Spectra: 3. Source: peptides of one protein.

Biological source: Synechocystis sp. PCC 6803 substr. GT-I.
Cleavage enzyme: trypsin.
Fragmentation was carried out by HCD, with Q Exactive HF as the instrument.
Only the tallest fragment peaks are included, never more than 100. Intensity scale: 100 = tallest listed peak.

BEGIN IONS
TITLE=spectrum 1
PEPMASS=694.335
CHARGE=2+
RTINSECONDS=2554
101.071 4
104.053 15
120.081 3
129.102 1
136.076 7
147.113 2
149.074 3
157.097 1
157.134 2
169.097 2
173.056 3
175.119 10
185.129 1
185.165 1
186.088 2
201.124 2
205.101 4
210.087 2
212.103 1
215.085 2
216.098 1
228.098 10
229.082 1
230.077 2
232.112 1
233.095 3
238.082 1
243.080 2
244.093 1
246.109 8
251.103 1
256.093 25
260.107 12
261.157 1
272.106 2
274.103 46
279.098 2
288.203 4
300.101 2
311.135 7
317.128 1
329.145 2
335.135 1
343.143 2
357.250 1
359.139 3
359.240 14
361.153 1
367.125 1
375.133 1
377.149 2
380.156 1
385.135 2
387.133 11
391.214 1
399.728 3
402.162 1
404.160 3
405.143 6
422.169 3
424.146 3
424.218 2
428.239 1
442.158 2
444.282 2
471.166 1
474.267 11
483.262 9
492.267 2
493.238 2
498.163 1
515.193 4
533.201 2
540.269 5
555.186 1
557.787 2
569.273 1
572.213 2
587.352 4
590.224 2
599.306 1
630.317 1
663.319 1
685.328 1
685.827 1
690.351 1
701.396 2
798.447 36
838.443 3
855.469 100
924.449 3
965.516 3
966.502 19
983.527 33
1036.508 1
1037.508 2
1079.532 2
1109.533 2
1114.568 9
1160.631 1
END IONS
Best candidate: DGTMQGPNLDALR 0.99
What each peak is: y(1) at 175.119, y(2) at 288.203, y(3) at 359.240, y(4) at 474.267, y(5) at 587.352, y(6) at 701.396, y(7) at 798.447, y(7)^2+ at 399.728, y(8) at 855.469, y(8)^2+ at 428.239, y(9) at 983.527, y(9)^2+ at 492.267, y(10) at 1114.568, y(10)^2+ at 557.787, b(2) at 173.056, b(3) at 274.103, b(4) at 405.143, b(5) at 533.201, b(6) at 590.224, y(7)-17^2+ at 391.214, y(8)-17 at 838.443, y(9)-18 at 965.516, y(9)-17 at 966.502, y(9)-18^2+ at 483.262, y(11)-18^2+ at 599.306, b(3)-18 at 256.093, b(4)-18 at 387.133, b(5)-18 at 515.193, b(6)-18 at 572.213, a(3) at 246.109, a(4) at 377.149, p-18^2+ at 685.328, p-17^2+ at 685.827, internal AL-28 at 157.134, internal AL at 185.129, internal QG at 186.088, internal TM-28 at 205.101, internal PN at 212.103, internal TM-18 at 215.085, internal MQ-28 at 232.112, internal TM at 233.095, internal MQ at 260.107, internal MQG at 317.128, internal TMQ-18 at 343.143, internal TMQ at 361.153, Imm-Q at 101.071, Imm-M at 104.053

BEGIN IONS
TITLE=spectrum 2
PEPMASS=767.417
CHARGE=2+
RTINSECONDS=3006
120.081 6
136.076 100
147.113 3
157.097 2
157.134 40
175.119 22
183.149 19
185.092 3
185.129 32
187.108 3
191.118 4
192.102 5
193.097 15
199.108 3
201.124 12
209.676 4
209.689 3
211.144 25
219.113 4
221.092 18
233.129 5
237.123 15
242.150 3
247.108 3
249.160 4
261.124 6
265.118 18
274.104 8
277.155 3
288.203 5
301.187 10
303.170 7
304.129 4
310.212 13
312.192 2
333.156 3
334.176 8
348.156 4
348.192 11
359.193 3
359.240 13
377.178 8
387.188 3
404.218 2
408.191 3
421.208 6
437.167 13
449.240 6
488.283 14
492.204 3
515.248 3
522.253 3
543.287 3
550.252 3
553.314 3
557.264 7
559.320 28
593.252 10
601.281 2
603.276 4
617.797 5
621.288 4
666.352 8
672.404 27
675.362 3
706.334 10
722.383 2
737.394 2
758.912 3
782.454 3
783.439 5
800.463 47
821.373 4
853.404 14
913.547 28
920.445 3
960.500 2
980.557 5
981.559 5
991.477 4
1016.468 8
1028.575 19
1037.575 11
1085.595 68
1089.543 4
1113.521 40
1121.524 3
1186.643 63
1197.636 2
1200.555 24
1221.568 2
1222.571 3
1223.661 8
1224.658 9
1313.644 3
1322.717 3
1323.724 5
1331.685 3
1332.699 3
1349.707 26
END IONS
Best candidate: ALYTGDIQLAEAIR 0.99
What each peak is: y(1) at 175.119, y(2) at 288.203, y(3) at 359.240, y(4) at 488.283, y(5) at 559.320, y(6) at 672.404, y(7) at 800.463, y(8) at 913.547, y(9) at 1028.575, y(10) at 1085.595, y(11) at 1186.643, y(12) at 1349.707, y(12)^2+ at 675.362, b(2) at 185.129, b(3) at 348.192, b(4) at 449.240, b(6) at 621.288, y(7)-18 at 782.454, y(7)-17 at 783.439, y(12)-18 at 1331.685, y(12)-18^2+ at 666.352, b(6)-18 at 603.276, a(2) at 157.134, internal YT-28 at 237.123, internal IQ at 242.150, internal YT-18 at 247.108, internal LY-28 at 249.160, internal YT at 265.118, internal TGD at 274.104, internal LY at 277.155, internal TGDI at 387.188, internal YTGD at 437.167, Imm-Y at 136.076, y(12)-18 13C at 1332.699
Likely co-fragmented peptide: GYISPYFITDSDR [z=2] - b(2) at 221.092, b(3) at 334.176, y(3) at 377.178, b(4) at 421.208, y(4) at 492.204, y(5) at 593.252, y(6) at 706.334, y(7) at 853.404, y(8) at 1016.468, y(9) at 1113.521, y(10) at 1200.555, y(11) at 1313.644

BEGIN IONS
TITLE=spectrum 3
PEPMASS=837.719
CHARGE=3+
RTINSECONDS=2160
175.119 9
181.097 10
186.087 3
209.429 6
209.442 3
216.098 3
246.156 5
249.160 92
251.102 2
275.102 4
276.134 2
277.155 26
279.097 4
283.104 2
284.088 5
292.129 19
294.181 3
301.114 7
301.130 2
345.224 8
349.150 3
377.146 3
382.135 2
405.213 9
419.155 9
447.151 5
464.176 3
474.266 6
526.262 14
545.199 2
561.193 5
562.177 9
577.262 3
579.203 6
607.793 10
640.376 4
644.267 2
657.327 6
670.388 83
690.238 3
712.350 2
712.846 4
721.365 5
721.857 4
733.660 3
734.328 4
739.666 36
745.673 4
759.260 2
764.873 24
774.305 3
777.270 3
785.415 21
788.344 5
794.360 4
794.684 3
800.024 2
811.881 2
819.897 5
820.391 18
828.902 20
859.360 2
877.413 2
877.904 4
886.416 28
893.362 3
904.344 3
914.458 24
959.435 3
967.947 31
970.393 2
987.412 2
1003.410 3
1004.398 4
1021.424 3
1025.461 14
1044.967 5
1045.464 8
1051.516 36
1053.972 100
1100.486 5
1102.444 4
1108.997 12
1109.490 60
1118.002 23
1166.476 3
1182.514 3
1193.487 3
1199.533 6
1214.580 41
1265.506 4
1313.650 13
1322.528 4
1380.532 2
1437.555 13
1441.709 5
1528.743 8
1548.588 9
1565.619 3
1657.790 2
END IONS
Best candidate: LYQGDYDQSQVYHEDPVEVAR 0.99
What each peak is: y(1) at 175.119, y(2) at 246.156, y(3) at 345.224, y(4) at 474.266, y(6) at 670.388, y(7) at 785.415, y(8) at 914.458, y(9) at 1051.516, y(9)^2+ at 526.262, y(10) at 1214.580, y(10)^2+ at 607.793, y(11) at 1313.650, y(11)^2+ at 657.327, y(12) at 1441.709, y(13) at 1528.743, y(13)^2+ at 764.873, y(14)^2+ at 828.902, y(15)^2+ at 886.416, y(16)^2+ at 967.947, y(17)^2+ at 1025.461, y(18)^2+ at 1053.972, y(19)^2+ at 1118.002, y(19)^3+ at 745.673, y(20)^2+ at 1199.533, y(20)^3+ at 800.024, b(2) at 277.155, b(3) at 405.213, b(5) at 577.262, y(12)-18^2+ at 712.350, y(12)-17^2+ at 712.846, y(14)-18^2+ at 819.897, y(14)-17^2+ at 820.391, y(15)-18^2+ at 877.413, y(15)-17^2+ at 877.904, y(16)-17^2+ at 959.435, y(18)-18^2+ at 1044.967, y(18)-17^2+ at 1045.464, y(19)-18^2+ at 1108.997, y(19)-17^2+ at 1109.490, a(2) at 249.160, internal QG at 186.087, internal QS at 216.098, internal DY-28 at 251.102, internal DY at 279.097, internal YQ at 292.129, internal QGD at 301.114, internal YH at 301.130, internal YQG at 349.150, internal HED at 382.135, internal YQGD at 464.176, internal YHED at 545.199

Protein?
1-(5-phosphoribosyl)-5-[(5-phosphoribosylamino)methylideneamino] imidazole-4-carboxamide isomerase (hisA, P74561).

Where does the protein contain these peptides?
LYQGDYDQSQVYHEDPVEVAR (17-37), DGTMQGPNLDALR (171-183), ALYTGDIQLAEAIR (224-237).

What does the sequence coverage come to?
19% coverage, from 48 of 256 residues.